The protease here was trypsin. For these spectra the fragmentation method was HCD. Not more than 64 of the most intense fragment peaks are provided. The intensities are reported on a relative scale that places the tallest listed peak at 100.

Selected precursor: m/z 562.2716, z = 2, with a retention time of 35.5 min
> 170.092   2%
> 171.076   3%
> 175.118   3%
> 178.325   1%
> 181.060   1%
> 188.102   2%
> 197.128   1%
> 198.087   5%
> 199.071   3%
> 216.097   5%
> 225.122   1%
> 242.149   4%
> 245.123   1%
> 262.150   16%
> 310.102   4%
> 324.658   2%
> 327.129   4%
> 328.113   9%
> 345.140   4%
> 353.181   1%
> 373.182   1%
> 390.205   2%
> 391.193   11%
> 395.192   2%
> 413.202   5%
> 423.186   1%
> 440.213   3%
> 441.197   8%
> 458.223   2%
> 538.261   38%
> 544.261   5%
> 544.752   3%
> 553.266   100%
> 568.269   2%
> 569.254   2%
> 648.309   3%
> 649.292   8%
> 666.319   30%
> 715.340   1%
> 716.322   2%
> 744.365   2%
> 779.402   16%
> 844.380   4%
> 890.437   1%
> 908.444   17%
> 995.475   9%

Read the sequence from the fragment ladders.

Neutral mass 1122.529 Da (precursor m/z 562.2716, 2+).

We read the y series from the C-terminus, starting from water plus a proton (19.018):
y1 175.118: +156.100 = R
y2 262.150: +87.032 = S
y3 391.193: +129.043 = E
y4 538.261: +147.068 = F
y5 666.319: +128.058 = Q
y6 779.402: +113.083 = L/I
y7 908.444: +129.042 = E
y8 995.475: +87.031 = S
Spacing between the final y ion and MH+: 128.06 = Q

b ladder from the N-terminus, baseline proton = 1.007:
b2 216.097: +215.090 = a gap consistent with N + T, or Q + S
b3 345.140: +129.043 = E
b4 458.223: +113.083 = L/I

For the matched peptide, QSELQFESR, the calculated mass is 1122.531 Da. The masses do not tell L from I, so that choice is not read from the ladders.

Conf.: 99%
Peak assignments: 175.118 y1 +R, 262.150 y2 +S, 391.193 y3 +E, 538.261 y4 +F, 666.319 y5 +Q, 779.402 y6 +L, 390.205 y6^2+, 908.444 y7 +E, 995.475 y8 +S, 216.097 b2 +QS, 345.140 b3 +E, 458.223 b4 +L, 245.123 y2-NH3, 373.182 y3-H2O, 648.309 y5-H2O, 649.292 y5-NH3, 324.658 y5-H2O^2+, 890.437 y7-H2O, 198.087 b2-H2O, 199.071 b2-NH3, 327.129 b3-H2O, 328.113 b3-NH3, 440.213 b4-H2O, 441.197 b4-NH3, 568.269 b5-H2O, 569.254 b5-NH3, 715.340 b6-H2O, 716.322 b6-NH3, 844.380 b7-H2O, 188.102 a2, 553.266 parent-H2O^2+, 242.149 int. LQ